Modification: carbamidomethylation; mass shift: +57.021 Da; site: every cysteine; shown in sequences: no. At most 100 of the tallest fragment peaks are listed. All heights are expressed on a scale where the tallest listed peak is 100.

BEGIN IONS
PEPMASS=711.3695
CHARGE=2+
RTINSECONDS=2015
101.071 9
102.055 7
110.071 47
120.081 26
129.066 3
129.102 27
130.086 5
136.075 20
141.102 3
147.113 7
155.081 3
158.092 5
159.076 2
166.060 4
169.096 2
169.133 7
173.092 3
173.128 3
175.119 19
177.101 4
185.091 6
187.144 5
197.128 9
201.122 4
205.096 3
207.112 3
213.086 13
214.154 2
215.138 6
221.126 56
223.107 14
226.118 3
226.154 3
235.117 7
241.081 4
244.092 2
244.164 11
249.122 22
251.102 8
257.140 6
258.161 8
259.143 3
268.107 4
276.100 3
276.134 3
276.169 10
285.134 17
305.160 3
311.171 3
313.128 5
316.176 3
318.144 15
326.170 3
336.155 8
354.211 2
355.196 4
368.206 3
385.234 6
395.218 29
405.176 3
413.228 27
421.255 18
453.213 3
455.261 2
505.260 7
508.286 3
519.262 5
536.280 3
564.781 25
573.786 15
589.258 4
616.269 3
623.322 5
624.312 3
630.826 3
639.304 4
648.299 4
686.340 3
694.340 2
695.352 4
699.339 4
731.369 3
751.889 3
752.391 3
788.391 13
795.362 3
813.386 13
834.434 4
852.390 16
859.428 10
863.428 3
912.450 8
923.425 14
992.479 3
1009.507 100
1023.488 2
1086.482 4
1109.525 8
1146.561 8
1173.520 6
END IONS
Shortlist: {"KFHPVNYDVFR": "99%"}
PTMs: none | Chemical formula: C68H96N18O16 | Calculated monoisotopic mass: 1420.7252 Da | Error: -0.5 ppm | Share of listed intensity explained: 52% | From protein: Rho GTPase-activating protein 5 (ARHGAP5, Q13017) | Organism: Homo sapiens | Precursor neutral mass: 1420.724 Da | Order taken from the database: K1-F2, V9-F10
Ion assignments: y1 at 175.119; y3 at 421.255; y4 at 536.280; y5 at 699.339; y6 at 813.386; y7 at 912.450; y8 at 1009.507; y8++ at 505.260; y9 at 1146.561; y9++ at 573.786; b2 at 276.169; b3 at 413.228; b10++ at 624.312; y1-NH3 at 158.092; y2-NH3 at 305.160; y8-NH3 at 992.479; y9-H2O++ at 564.781; b2-H2O at 258.161; b2-NH3 at 259.143; b3-H2O at 395.218; a3 at 385.234; PV-CO internal at 169.133; PV internal at 197.128; HP internal at 235.117; FH-CO internal at 257.140; FH internal at 285.134; PVN internal at 311.171; PVNYD internal at 589.258; immonium H at 110.071; immonium F at 120.081; immonium Y at 136.075

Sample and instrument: Material from Homo sapiens was analysed. Sample details: run type: fraction series; strain: MHCC97H; material: cells; health: hepatocellular carcinoma; method: Q Exactive, data-dependent LC-MS/MS. The technique used to fragment the peptides was HCD.